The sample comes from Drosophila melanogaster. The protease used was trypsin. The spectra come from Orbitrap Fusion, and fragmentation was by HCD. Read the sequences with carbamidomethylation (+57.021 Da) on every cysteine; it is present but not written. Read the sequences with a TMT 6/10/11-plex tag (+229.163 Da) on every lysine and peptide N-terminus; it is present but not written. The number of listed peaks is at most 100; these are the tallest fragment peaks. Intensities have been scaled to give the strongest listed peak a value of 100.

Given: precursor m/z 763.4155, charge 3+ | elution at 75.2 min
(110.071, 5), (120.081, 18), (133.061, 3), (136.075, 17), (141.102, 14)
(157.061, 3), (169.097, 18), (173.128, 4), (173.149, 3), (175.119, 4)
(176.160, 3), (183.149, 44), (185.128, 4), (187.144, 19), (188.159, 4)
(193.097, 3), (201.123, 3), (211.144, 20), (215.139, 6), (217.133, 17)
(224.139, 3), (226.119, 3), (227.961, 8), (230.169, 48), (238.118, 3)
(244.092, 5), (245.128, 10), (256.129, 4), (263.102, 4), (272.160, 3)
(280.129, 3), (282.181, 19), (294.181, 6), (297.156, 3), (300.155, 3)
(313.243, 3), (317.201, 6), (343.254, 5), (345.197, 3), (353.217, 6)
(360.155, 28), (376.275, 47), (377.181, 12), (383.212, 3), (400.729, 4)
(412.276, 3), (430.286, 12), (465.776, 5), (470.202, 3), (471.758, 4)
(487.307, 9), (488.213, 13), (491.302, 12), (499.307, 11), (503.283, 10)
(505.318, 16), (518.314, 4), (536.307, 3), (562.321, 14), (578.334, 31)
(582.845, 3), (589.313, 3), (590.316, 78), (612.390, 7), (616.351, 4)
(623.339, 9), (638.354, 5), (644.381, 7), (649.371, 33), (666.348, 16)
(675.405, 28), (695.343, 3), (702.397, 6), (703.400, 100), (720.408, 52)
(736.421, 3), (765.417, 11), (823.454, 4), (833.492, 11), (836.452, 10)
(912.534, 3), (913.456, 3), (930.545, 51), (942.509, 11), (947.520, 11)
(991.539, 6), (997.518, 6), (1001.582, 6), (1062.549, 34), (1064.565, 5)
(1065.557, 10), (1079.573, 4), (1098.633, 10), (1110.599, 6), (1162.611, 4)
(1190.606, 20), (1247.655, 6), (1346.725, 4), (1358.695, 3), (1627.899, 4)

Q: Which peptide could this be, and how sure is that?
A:
1. SLCIPFDQPAPIAASDK [0.99]

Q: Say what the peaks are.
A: 120.081 (immonium F), 141.102 (int. PA-28), 169.097 (int. PA), 183.149 (int. IP-28), 185.128 (int. IA), 211.144 (int. IP), 217.133 (int. PF-28), 226.119 (int. QP), 230.169 (tag ion), 244.092 (int. DQ), 245.128 (int. PF), 263.102 (int. FD), 282.181 (int. API), 297.156 (int. QPA), 317.201 (b(1)), 353.217 (int. APIA), 360.155 (int. PFD), 376.275 (y(1)), 412.276 (b(2)-18), 430.286 (b(2)), 465.776 (y(7)^2), 488.213 (int. PFDQ), 491.302 (y(2)), 562.321 (a(3)), 578.334 (y(3)), 590.316 (b(3)), 649.371 (y(4)), 675.405 (a(4)), 702.397 (y(5)-18), 703.400 (b(4)), 720.408 (y(5)), 833.492 (y(6)), 912.534 (y(7)-18), 930.545 (y(7)), 947.520 (b(6)), 1001.582 (y(8)), 1062.549 (b(7)), 1098.633 (y(9)), 1162.611 (a(8)), 1190.606 (b(8)), 1358.695 (b(10))

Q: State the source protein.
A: Bifunctional glutamate/proline--tRNA ligase (GluProRS, P28668), residues 1678 to 1694; the same sequence is also encoded elsewhere (other genes: 1).